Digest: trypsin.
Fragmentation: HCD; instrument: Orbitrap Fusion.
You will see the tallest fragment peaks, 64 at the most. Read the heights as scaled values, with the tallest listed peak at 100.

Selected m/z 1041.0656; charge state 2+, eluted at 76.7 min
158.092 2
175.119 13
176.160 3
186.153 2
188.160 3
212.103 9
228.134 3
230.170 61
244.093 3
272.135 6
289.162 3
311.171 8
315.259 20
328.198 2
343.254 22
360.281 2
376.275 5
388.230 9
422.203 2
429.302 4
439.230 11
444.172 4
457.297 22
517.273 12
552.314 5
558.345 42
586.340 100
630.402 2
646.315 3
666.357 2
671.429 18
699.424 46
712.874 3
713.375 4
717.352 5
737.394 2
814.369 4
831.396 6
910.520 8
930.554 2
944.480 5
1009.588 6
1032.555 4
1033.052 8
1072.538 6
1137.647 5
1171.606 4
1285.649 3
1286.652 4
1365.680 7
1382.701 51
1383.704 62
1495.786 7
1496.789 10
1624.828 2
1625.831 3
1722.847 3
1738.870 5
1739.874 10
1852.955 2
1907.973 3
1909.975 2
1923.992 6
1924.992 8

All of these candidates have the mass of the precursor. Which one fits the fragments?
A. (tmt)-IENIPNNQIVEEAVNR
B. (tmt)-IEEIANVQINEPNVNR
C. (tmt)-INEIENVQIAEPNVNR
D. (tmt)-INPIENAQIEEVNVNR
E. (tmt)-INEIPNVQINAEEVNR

Answer E: (tmt)-INEIPNVQINAEEVNR.

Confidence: 99%
Marked peaks: 158.092 is y1-NH3; 175.119 is y1; 212.103 is int. PN; 228.134 is int. VQ; 230.170 is intact tag; 244.093 is int. NE; 272.135 is y2-NH3; 289.162 is y2; 311.171 is int. PNV; 315.259 is a1; 343.254 is b1; 388.230 is y3; 429.302 is a2; 439.230 is int. PNVQ; 444.172 is int. NAEE; 457.297 is b2; 517.273 is y4; 552.314 is int. PNVQI; 558.345 is a3; 586.340 is b3; 646.315 is y5; 666.357 is int. PNVQIN; 671.429 is a4; 699.424 is b4; 717.352 is y6; 814.369 is y7-NH3; 831.396 is y7; 910.520 is b6; 944.480 is y8; 1009.588 is b7; 1032.555 is precursor-NH3++; 1033.052 is precursor-NH3++ iso1; 1072.538 is y9; 1137.647 is b8; 1171.606 is y10; 1285.649 is y11; 1286.652 is y11 iso1; 1365.680 is y12-NH3; 1382.701 is y12; 1383.704 is y12 iso1; 1495.786 is y13; 1496.789 is y13 iso1; 1624.828 is y14; 1625.831 is y14 iso1; 1738.870 is y15; 1739.874 is y15 iso1